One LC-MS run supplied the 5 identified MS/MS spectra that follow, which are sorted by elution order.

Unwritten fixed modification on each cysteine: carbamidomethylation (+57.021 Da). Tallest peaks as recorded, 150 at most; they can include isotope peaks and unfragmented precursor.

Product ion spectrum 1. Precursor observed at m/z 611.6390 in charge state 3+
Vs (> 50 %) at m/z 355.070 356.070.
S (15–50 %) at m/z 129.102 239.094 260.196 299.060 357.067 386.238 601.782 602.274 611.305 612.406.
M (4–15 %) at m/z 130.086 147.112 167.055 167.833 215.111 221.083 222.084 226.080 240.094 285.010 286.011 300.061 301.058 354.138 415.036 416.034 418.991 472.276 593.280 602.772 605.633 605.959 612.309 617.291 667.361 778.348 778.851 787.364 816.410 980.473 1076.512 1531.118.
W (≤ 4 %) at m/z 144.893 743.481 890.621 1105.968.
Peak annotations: 260.196: y2, 129.102: y1-H2O, 147.112: y1, 226.080: b2-H2O, 472.276: y4, 778.851: b13-NH3 2+, 617.291: b10 2+, 787.364: b13 2+, 778.348: b13-H2O 2+, 816.410: y7, 605.959: parent-NH3 3+, 130.086: y1-NH3, 354.138: b3-H2O, 605.633: parent-H2O 3+
Possible sequences:
1. ENQEKKPYTDQPDIK | 0.90
Modified residues: none
Elemental formula: C79H125N21O29
Bonds covered: 5 of 14
From protein: Processing protease (BATR1942_06235, A0ABM5LWW2)
Neutral mass: 1831.895 Da

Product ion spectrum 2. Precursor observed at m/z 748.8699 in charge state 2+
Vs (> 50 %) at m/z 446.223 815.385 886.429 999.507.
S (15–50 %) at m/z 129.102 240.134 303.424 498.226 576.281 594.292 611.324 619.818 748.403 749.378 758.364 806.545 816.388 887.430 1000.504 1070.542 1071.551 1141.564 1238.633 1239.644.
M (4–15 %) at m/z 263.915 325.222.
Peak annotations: 815.385: y8, 886.429: y9, 446.223: y4, 999.507: y10, 816.388: y8 M+1, 1070.542: y11, 758.364: y7, 1071.551: y11 M+1, 887.430: y9 M+1, 240.134: internal PAA, 1238.633: y13, 1000.504: y10 M+1, 1239.644: y13 M+1, 619.818: y13 2+, 498.226: b6, 1141.564: y12, 594.292: b7-NH3, 129.102: y1-H2O
Possible sequences:
1. GSNPAALAGPNTPSDK | 0.99
Modified residues: none
Elemental formula: C62H101N19O24
Bonds covered: 8 of 15
From protein: Peptidoglycan glycosyltransferase (Penicillin-binding proteins 1A and 1B) (BATR1942_09020, A0ABN3ZBA4)
Neutral mass: 1495.725 Da

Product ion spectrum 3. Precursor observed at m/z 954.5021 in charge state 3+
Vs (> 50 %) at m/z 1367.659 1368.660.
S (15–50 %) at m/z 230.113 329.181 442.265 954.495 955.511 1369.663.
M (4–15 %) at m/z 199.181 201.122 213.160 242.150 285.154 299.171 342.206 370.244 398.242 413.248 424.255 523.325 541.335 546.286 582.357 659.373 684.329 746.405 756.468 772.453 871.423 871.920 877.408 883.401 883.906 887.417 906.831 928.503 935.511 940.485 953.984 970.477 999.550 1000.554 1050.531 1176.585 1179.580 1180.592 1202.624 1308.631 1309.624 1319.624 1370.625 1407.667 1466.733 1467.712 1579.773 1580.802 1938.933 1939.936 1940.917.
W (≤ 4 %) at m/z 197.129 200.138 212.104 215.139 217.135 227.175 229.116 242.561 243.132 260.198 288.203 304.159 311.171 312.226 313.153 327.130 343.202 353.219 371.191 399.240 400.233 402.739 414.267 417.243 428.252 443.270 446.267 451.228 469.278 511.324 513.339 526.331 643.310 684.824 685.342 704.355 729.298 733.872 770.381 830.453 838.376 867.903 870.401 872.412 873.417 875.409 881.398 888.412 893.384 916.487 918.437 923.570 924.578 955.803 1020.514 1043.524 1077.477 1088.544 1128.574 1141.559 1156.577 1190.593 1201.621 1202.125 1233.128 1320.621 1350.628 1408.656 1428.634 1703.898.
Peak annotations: 954.495: parent 3+, 1939.936: y16 M+1, 398.242: b4, 299.171: b3, 659.373: y5, 1938.933: y16, 1179.580: y9, 1308.631: y10, 1309.624: y10 M+1, 1050.531: y8, 935.511: y7, 370.244: a4, 546.286: y4, 772.453: y6, 1180.592: y9 M+1, 1407.667: y11, 582.357: b6, 923.570: b10, 511.324: b5, 417.243: y3, 924.578: b10 M+1, 304.159: y2, 399.240: y3-H2O, 704.355: y11 2+
Possible sequences:
1. LANVIAGGKVPFGTEVEEDYLLEIER | 0.99
Modified residues: none
Elemental formula: C129H205N31O42
Bonds covered: 15 of 25
From protein: Enoyl-CoA hydratase/3-hydroxyacyl-CoA dehydrogenase (BATR1942_14340, A0ABM5M0Z0)
Neutral mass: 2860.484 Da

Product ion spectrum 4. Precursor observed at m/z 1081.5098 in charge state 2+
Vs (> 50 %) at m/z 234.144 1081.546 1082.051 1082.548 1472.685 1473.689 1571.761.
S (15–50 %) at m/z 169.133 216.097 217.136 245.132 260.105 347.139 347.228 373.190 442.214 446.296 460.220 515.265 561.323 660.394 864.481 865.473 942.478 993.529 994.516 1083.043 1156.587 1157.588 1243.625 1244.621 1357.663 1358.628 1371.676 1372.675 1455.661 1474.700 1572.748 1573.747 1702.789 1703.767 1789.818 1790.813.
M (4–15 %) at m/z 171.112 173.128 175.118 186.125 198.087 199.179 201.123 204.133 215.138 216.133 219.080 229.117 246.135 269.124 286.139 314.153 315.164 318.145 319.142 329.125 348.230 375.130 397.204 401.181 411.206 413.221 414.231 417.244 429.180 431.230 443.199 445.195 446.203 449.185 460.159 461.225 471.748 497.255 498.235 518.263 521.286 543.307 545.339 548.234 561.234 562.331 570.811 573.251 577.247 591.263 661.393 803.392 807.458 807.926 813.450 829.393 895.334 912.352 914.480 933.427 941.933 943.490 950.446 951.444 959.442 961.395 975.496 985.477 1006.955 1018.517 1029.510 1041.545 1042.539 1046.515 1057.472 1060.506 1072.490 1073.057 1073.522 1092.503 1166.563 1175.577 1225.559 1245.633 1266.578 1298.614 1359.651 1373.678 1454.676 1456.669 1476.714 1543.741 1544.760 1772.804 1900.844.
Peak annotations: 1472.685: y13, 1473.689: y13 M+1, 1571.761: y14, 234.144: y2, 561.323: y5, 864.481: y8, 347.228: y3, 1156.587: y10, 217.136: a2, 1243.625: y11, 660.394: y6, 446.296: y4, 1357.663: y12, 993.529: y9, 373.190: b3, 1790.813: y16 M+1, 1789.818: y16, 1157.588: y10 M+1, 347.139: internal MQS, 1474.700: y13 M+2, 1455.661: y13-NH3, 245.132: b2, 216.097: internal QS, 260.105: internal MQ, 460.220: b4, 1702.789: y15, 442.214: b4-H2O, 1244.621: y11 M+1, 219.080: internal SM, 591.263: b5, 216.133: y2-H2O, 446.203: internal QSMV, 661.393: y6 M+1, 329.125: internal MQS-H2O, 318.145: internal SMV, 1456.669: y13-NH3 M+1, 573.251: b5-H2O, 950.446: y17-H2O 2+, 1454.676: y13-H2O, 807.458: y7, 1245.633: y11 M+2, 562.331: y5 M+1, 959.442: y17 2+, 1900.844: y17-NH3, 461.225: b4 M+1, 348.230: y3 M+1, 1772.804: y16-NH3, 198.087: internal QS-H2O, 201.123: internal IS, 443.199: b4-NH3, 1072.490: parent-H2O 2+, 246.135: b2 M+1, 543.307: y5-H2O, 173.128: internal IS-CO
Possible sequences:
1. IMQSMVDNSYEGFVDVISK | 0.99
Modified residues: none
Elemental formula: C94H148N22O32S2
Bonds covered: 16 of 18
From protein: Signal peptide peptidase (BATR1942_12500, A0ABM5M090)
Neutral mass: 2161.005 Da

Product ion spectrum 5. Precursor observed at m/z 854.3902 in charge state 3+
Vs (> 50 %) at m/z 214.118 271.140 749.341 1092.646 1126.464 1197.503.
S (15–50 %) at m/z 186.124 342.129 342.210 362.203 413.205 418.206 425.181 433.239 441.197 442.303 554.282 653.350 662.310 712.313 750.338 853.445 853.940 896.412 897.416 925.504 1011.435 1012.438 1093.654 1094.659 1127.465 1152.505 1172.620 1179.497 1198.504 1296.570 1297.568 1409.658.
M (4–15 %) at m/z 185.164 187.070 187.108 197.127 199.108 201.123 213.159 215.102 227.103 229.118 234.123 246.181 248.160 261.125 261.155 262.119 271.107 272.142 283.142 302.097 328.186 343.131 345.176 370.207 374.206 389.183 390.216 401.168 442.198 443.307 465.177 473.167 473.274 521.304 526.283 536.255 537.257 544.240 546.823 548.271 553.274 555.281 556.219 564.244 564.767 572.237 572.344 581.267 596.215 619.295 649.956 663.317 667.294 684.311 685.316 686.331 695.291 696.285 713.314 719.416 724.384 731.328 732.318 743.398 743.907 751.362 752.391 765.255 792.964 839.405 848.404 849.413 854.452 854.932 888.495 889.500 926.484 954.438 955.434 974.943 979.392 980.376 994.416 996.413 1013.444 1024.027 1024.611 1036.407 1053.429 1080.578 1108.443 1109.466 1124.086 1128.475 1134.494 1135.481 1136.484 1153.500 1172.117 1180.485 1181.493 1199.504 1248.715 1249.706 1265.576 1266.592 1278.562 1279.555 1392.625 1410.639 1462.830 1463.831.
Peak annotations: 1197.503: y11, 271.140: b3, 1126.464: y10, 749.341: y7, 214.118: internal VN, 1296.570: y12, 342.129: internal PED, 896.412: y8, 1198.504: y11 M+1, 186.124: internal VN-CO, 441.197: internal PEDV, 1011.435: y9, 554.282: internal PEDVL, 1127.465: y10 M+1, 662.310: y6, 433.239: y4, 1297.568: y12 M+1, 653.350: internal PEDVLV, 362.203: y3, 1152.505: b10, 712.313: b6, 425.181: internal NFY, 750.338: y7 M+1, 1409.658: y13, 897.416: y8 M+1, 1179.497: y11-H2O, 1012.438: y9 M+1, 418.206: b4, 234.123: internal NF-CO, 695.291: b6-NH3, 248.160: y2, 1180.485: y11-NH3, 581.267: b5, 548.271: y5, 473.167: internal MPED, 262.119: internal NF, 187.108: internal DV-CO, 390.216: a4, 227.103: internal PE, 663.317: y6 M+1, 1265.576: b11, 713.314: b6 M+1, 185.164: internal VL-CO, 1153.500: b10 M+1, 345.176: y3-NH3, 272.142: b3 M+1, 553.274: a5, 1135.481: b10-NH3, 302.097: internal ADD, 1199.504: y11 M+2, 1134.494: b10-H2O, 213.159: internal VL, 1053.429: b9, 994.416: y9-NH3, 199.108: internal PE-CO, 1181.493: y11-NH3 M+1, 1128.475: y10 M+2, 1108.443: y10-H2O, 564.244: b5-NH3, 442.198: internal PEDV M+1, 343.131: internal PED M+1, 1279.555: y12-NH3, 328.186: internal DVL, 1278.562: y12-H2O, 731.328: y7-H2O, 215.102: internal DV, 1392.625: y13-NH3, 1013.444: y9 M+2, 556.219: internal NFYM, 1036.407: b9-NH3, 187.070: internal AD, 401.168: internal VADD, 555.281: internal PEDVL M+1, 732.318: y7-NH3, 1136.484: b10-NH3 M+1
Possible sequences:
1. GVNFYMPEDVLVADDFSNDANTK | 0.99
Modified residues: none
Elemental formula: C112H165N27O40S
Bonds covered: 17 of 22
From protein: Phosphoglycerate kinase (pgk, A0ABM5M189)
Neutral mass: 2560.149 Da

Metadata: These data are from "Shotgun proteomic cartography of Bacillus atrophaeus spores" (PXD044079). The sample is from Bacillus atrophaeus ATCC 9372. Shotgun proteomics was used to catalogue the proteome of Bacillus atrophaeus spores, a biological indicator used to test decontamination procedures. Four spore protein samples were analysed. The sample: strain: ATCC 9372; material: spores; extract: SDS-PAGE single band, trypsin digest. Protease for the digest: trypsin. Measured on Q Exactive HF.